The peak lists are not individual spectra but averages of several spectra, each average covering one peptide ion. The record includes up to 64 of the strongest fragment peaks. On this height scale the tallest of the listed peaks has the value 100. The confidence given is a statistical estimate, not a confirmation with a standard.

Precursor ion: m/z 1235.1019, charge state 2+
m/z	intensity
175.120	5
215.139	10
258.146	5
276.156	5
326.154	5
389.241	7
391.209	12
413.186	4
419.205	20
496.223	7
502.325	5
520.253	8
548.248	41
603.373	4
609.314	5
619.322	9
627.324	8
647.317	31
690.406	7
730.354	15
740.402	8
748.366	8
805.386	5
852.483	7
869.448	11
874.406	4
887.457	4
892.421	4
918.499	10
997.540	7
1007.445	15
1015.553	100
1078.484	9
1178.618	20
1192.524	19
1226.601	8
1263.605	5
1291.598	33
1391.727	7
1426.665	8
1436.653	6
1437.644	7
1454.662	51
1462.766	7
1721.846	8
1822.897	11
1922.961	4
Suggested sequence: Q(pyro)LGHEVTGSDANVYPPMSTLLEK (confidence 0.99)
Mods: cyclisation to pyroglutamate on Q1
Molecular formula: C108H169N27O37S
Monoisotopic mass: 2468.1893 Da
Explained intensity: 91%
Organism: Escherichia coli
Marked peaks:
  215.14 int. TL
  258.15 y2-H2O
  276.16 y2
  326.15 int. PPM
  389.24 y3
  391.21 a4
  413.19 int. PPMS
  419.21 b4
  502.33 y4
  520.25 a5
  548.25 b5
  603.37 y5
  619.32 a6
  627.32 int. PPMSTL
  647.32 b6
  690.41 y6
  730.35 b7-H2O
  748.37 b7
  805.39 b8
  874.41 b9-H2O
  892.42 b9
  918.50 y8
  997.54 y9-H2O
  1007.45 b10
  1015.55 y9
  1078.48 b11
  1178.62 y10
  1192.52 b12
  1226.60 precursor-NH3^2
  1263.61 a13
  1291.60 b13
  1391.73 y12
  1426.67 a14
  1436.65 b14-H2O
  1437.64 b14-NH3
  1454.66 b14
  1462.77 y13
  1721.85 y16
  1822.90 y17

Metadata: Organism(s): Escherichia coli. For these spectra the fragmentation method was HCD.